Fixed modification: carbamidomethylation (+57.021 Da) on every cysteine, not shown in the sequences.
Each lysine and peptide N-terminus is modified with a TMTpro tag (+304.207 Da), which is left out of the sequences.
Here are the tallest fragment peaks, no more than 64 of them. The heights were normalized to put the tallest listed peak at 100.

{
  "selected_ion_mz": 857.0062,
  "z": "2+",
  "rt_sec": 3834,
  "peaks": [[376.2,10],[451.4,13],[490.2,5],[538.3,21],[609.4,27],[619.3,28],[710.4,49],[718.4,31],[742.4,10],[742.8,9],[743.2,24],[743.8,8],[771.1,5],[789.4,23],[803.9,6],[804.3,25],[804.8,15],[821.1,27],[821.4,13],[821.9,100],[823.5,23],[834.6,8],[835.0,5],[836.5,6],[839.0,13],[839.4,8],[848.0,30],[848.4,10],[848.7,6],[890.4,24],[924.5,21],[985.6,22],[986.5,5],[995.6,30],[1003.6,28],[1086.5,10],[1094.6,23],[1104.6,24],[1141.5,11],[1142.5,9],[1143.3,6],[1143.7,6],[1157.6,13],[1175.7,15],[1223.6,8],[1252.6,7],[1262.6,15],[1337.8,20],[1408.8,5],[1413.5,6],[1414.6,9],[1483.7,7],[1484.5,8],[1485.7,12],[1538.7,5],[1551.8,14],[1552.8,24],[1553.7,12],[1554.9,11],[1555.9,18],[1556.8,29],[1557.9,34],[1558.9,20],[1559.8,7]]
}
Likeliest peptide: ANEVATLTASK
Estimated confidence: 0.99
Modified residues: only the fixed ones; Molecular formula: C62[13C]14H131N15[15N]4O24; Calculated mass: 1711.9965 Da; Explained intensity: 48%; Bond coverage: 10 of 10; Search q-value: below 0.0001; From protein: Serine protease (KY5_5125, A0A291QFA6); Position in protein: 107-117; Species: Streptomyces formicae; Precursor neutral mass: 1711.998 Da; Residues the ladder does not order: none
Ion assignments: b1 (376.2), y1 (451.4), b2 (490.2), y2 (538.3), y3 (609.4), b3 (619.3), y4 (710.4), b4 (718.4), b5 (789.4), y5 (823.5), p-H2O(2+) (848.0), b6 (890.4), y6 (924.5), b7-H2O (985.6), y7 (995.6), b7 (1003.6), b8-H2O (1086.5), y8 (1094.6), b8 (1104.6), b9-H2O (1157.6), b9 (1175.7), y9 (1223.6), b10 (1262.6), y10 (1337.8)

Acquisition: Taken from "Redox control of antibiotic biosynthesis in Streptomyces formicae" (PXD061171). Sample organism: Streptomyces formicae. The study examines how the formicamycin biosynthetic gene cluster in Streptomyces formicae is regulated by its pathway-specific regulators, including the redox-sensitive MarR-family repressor ForJ. Whole-cell proteomics compared wild type with a forJ deletion mutant grown on solid medium, using TMT16plex multiplexing with high-pH reversed-phase fractionation. Experimental condition: material: whole-cell biomass; medium: SFM agar; time: 5 days growth. Enzymatic digestion was performed using trypsin. Fragmentation was carried out by CID, with Orbitrap Eclipse as the instrument. Fragment m/z values are accurate only to about 0.5.